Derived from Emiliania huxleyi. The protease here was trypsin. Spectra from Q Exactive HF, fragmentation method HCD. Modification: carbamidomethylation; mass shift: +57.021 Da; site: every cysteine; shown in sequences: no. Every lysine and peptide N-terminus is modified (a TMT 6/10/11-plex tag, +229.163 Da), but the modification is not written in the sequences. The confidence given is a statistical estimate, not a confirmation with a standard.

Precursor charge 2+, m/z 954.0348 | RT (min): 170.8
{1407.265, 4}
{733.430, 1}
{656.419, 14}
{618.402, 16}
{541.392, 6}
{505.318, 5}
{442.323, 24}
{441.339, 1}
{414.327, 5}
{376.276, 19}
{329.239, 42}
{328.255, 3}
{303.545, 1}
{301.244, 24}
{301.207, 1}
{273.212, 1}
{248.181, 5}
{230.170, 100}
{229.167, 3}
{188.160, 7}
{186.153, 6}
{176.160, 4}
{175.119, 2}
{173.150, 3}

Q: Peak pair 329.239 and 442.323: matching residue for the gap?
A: It works out to 113.084, which fits leucine or isoleucine (L/I) (residue mass 113.084).

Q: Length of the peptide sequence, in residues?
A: 13 amino acid residues.

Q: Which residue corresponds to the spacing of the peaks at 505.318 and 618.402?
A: With a residue mass of 113.084, leucine or isoleucine (L/I) matches the gap of 113.084.

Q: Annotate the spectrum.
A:
mz,ion
230.17,intact tag
329.24,b_1
442.32,b_2
301.24,a_1
376.28,y_1
618.40,y_3
656.42,b_4
541.39,b_3
414.33,a_2
505.32,y_2
733.43,y_4

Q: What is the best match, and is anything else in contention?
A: VIVDSTGCLDLEK, almost certain